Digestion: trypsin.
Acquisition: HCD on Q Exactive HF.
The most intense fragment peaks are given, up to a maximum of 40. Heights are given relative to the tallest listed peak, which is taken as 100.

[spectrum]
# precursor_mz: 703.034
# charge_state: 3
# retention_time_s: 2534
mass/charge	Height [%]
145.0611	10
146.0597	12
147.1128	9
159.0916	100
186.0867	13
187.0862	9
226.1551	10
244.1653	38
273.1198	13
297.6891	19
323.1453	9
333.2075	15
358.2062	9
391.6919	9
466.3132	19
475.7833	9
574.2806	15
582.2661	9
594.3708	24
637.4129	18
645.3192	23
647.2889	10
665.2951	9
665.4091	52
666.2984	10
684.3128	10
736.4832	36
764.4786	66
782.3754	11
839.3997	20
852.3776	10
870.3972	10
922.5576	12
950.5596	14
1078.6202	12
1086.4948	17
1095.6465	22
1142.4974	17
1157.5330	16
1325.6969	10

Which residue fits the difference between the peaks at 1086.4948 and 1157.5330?
The match is alanine (A): gap 71.0382, residue mass 71.0371.

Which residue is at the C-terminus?
K, that is, lysine.

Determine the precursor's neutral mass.
It is 2106.080 Da, since (m/z − 1.00728) × 3 gives that value.

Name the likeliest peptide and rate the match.
RIPVQAVWAGW(+3.99)GHASENPK (confidence 0.90)

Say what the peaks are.
147.1128 is y1, 159.0916 is imm. W, 226.1551 is y2-H2O, 244.1653 is y2, 297.6891 is b5^2+, 333.2075 is b6^2+, 358.2062 is y3, 391.6919 is y7^2+, 466.3132 is b4, 475.7833 is b8^2+, 574.2806 is y5, 594.3708 is b5, 637.4129 is a6, 645.3192 is y6, 665.4091 is b6, 736.4832 is a7, 764.4786 is b7, 782.3754 is y7, 839.3997 is y8, 922.5576 is a8, 950.5596 is b8, 1078.6202 is b10, 1086.4948 is y10, 1157.5330 is y11

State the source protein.
Acetyl-CoA carboxylase 1 (ACACA, Q13085), residues 199 to 217; the same sequence is also encoded elsewhere (other genes: 1).